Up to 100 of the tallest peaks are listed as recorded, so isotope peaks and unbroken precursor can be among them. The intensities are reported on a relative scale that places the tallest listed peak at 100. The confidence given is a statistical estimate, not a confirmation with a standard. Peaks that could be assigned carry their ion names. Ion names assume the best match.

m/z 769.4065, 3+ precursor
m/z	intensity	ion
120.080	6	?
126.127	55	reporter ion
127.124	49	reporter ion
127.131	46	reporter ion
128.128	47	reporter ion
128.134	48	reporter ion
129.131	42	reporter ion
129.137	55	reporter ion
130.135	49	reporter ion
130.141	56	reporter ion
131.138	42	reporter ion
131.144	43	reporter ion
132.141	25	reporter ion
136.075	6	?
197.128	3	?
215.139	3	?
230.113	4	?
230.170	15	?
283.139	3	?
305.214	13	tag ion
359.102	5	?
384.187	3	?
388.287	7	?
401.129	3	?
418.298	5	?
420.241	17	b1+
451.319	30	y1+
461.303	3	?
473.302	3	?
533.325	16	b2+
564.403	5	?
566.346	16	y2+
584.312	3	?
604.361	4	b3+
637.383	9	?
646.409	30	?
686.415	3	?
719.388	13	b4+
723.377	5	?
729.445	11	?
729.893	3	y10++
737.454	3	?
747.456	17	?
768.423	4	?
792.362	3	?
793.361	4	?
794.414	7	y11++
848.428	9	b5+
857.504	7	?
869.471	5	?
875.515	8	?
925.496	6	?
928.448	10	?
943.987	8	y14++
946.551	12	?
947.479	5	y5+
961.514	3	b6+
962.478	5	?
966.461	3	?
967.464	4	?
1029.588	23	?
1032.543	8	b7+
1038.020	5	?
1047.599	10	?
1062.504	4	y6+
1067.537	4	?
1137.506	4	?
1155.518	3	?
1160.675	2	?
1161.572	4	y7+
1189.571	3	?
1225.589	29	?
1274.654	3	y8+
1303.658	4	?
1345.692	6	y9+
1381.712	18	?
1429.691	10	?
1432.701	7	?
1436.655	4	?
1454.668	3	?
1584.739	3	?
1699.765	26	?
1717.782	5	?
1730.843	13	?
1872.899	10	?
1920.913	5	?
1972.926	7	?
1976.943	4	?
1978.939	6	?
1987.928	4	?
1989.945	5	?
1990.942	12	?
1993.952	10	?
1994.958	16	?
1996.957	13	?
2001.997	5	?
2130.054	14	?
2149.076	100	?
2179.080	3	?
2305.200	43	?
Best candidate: [TMTpro]-DLADELALVDVMEDK[TMTpro] + a sodium ion in place of a proton (+21.982 Da) (site open) (confidence 90%)
Species: Mus musculus

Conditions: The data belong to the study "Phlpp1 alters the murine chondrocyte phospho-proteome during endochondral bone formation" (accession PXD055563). Sample origin: Mus musculus. The digestion used trypsin. Tandem mass spectra were obtained on Orbitrap Fusion Lumos.